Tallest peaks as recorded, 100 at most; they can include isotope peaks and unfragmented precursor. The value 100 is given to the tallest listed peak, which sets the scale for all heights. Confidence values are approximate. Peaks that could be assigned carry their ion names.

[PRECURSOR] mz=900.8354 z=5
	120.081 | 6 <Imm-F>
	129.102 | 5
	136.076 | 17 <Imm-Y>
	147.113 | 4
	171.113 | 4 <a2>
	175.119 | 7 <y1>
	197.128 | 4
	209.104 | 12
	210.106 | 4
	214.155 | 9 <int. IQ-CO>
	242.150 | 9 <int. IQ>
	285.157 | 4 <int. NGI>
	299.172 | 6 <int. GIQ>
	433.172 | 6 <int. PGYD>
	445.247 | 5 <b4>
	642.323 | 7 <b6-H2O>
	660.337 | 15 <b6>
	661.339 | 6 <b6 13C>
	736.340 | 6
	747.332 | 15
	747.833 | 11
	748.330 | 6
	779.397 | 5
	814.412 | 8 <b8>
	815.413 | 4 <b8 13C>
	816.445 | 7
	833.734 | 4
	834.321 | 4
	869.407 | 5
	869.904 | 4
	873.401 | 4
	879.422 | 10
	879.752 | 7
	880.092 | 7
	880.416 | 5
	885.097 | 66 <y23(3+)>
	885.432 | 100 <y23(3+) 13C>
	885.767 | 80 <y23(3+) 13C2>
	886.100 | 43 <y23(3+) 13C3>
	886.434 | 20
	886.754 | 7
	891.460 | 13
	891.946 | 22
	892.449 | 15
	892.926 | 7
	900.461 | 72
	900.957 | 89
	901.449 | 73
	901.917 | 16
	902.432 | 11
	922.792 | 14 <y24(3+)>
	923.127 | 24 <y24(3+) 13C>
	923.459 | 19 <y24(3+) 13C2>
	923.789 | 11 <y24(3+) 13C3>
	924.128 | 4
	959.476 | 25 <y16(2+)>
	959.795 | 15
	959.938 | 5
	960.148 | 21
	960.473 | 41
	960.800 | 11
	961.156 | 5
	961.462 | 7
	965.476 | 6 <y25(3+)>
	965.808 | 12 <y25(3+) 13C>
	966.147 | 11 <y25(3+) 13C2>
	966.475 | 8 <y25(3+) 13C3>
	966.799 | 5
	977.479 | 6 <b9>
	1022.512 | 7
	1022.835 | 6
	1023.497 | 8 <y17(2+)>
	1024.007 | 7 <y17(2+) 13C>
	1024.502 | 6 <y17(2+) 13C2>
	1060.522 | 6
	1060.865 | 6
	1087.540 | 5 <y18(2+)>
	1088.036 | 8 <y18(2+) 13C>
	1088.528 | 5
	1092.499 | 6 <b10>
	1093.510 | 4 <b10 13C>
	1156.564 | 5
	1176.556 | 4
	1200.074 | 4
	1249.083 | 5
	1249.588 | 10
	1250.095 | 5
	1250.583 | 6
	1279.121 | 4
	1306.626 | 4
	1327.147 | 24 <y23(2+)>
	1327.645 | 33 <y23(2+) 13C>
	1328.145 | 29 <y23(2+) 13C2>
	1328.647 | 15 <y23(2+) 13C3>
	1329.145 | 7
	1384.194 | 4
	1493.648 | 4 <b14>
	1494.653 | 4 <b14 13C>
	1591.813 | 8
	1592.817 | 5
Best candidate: TPFVTNPGYDTENGIQLPGTSHQQPSVGQQMIFEEHGFRR - 0.98
Molecular formula: C197H295N57O63S | Monoisotopic mass: 4499.1353 Da | Error: +1.2 ppm | Intensity explained: 50% | Backbone bonds with an ion: 13 of 39 | Measured neutral mass: 4499.141 Da | Order taken from the database: T1-V4, T5-N6, P7-G8, T11-G14, P18-H22, P25-R39

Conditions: The sample: strain: H9c2. Digestion of the proteins employed trypsin. The experiment used HCD for fragmentation.